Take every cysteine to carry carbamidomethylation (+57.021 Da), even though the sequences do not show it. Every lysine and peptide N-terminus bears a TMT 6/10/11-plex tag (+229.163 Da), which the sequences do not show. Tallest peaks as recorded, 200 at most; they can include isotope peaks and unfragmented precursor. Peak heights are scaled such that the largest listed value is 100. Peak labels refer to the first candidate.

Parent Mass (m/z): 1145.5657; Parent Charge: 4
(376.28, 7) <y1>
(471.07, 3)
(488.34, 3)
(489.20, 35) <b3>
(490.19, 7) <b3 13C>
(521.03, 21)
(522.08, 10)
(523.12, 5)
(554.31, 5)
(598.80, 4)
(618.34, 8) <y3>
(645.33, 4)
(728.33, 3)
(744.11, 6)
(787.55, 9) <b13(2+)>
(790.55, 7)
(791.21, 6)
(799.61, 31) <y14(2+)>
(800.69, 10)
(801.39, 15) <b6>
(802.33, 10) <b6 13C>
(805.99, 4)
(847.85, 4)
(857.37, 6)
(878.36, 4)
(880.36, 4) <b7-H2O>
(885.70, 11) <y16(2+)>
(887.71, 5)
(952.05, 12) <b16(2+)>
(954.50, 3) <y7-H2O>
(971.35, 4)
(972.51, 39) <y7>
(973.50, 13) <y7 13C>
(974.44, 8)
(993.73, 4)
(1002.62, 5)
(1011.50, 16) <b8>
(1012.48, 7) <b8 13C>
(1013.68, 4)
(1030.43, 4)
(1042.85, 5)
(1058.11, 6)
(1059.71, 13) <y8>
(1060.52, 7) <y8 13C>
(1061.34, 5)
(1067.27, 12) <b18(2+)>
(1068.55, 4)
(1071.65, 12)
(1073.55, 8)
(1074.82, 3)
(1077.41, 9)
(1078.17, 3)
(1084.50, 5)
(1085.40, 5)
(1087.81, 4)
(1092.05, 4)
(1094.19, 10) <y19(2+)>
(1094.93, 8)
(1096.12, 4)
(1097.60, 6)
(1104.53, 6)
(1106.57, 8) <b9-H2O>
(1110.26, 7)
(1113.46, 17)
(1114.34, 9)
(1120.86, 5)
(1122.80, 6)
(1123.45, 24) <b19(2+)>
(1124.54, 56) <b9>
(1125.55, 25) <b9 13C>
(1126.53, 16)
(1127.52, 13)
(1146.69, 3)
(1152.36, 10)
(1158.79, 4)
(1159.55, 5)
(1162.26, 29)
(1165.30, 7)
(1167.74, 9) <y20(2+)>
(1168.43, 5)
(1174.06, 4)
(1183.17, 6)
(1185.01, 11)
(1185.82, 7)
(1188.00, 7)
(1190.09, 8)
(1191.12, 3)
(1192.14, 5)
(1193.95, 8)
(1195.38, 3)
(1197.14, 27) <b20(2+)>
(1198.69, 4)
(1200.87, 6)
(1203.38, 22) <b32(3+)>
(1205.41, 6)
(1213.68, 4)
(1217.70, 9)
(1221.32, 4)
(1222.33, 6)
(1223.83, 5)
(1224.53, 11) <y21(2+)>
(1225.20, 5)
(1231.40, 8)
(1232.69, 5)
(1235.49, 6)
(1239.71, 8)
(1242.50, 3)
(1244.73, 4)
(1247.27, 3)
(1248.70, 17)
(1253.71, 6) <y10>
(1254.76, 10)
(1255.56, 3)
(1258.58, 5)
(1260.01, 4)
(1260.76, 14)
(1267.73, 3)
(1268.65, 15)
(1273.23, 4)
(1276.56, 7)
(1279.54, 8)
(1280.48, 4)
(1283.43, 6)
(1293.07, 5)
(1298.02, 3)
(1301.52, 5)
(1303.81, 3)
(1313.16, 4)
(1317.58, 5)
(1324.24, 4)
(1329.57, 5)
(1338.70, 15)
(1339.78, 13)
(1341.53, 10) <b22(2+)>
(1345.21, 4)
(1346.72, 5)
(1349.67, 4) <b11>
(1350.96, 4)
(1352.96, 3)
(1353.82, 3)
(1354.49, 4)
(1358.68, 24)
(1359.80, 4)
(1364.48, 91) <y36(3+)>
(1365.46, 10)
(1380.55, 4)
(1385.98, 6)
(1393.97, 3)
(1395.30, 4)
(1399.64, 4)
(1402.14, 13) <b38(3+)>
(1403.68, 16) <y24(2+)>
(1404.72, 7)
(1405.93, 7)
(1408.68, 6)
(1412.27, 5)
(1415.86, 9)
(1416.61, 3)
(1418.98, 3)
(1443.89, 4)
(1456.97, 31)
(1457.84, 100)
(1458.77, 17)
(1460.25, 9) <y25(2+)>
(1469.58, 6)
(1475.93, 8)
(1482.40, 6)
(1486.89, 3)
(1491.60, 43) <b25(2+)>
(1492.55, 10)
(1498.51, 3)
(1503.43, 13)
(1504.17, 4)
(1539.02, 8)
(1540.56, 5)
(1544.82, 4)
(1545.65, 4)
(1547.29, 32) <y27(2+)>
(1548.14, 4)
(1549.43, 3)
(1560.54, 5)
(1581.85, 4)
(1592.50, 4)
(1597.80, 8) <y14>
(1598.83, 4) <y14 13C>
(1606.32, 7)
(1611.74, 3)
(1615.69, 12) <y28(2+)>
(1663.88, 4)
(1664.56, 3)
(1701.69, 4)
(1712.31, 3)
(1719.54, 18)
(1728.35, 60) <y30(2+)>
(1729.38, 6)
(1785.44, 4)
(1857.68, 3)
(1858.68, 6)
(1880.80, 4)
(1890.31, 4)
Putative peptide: SGDPSQPLLPQHSSLETQ(deam)LFCEQGDGGTEGHSPSGILEK - 0.65 / SGDPSQPLLPQHSSLETQLFCEQ(deam)GDGGTEGHSPSGILEK - 0.20
The peaks do not settle the modification site.
Source protein: Band 3 anion transport protein (SLC4A1, P02730)
Protein positions: 181-219
Taxon: Homo sapiens
Precursor neutral mass: 4578.234 Da

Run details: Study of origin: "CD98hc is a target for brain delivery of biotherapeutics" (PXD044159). The sample comes from Homo sapiens. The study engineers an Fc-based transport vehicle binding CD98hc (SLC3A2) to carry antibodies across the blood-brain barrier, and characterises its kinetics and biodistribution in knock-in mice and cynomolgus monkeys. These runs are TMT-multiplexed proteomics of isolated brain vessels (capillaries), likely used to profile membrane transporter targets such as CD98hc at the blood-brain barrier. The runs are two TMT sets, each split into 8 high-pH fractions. Proteolysis: trypsin. Spectra were recorded on Orbitrap Fusion using CID fragmentation. MS2 resolution: low (0.5 m/z tolerance).